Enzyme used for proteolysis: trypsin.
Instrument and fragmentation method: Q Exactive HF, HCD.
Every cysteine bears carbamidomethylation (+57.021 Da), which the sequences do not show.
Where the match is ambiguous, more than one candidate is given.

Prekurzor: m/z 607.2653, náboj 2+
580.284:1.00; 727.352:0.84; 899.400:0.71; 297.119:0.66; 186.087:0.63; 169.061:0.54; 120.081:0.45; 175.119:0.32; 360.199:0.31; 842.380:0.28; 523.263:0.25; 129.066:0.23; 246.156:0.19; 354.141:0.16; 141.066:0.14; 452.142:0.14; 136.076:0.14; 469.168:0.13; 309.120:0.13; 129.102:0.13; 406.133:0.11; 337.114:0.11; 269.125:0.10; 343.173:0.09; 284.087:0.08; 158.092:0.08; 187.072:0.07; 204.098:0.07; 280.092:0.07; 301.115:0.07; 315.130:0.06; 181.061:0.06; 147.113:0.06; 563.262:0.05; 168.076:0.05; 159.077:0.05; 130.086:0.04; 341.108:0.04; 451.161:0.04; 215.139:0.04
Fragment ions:
mz,ion
120.08,imm F
136.08,imm Y
158.09,y1-NH3
159.08,a2
169.06,b2-H2O
175.12,y1
186.09,int GQ
187.07,b2
246.16,y2
297.12,b3-H2O
301.12,int QGD
315.13,b3
343.17,y3-NH3
354.14,b4-H2O
360.20,y3
469.17,b5-H2O
523.26,y4
563.26,y5-NH3
580.28,y5
727.35,y6
842.38,y7
899.40,y8
Proposed sequence: EGQGDFGYNAR [0.99]
Precursor error: +0.1 ppm
Intensity explained: 81%
Cleavages seen: 9 of 10
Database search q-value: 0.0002
Observed mass: 1212.516 Da
Order not fixed by the main ion series: E1-G2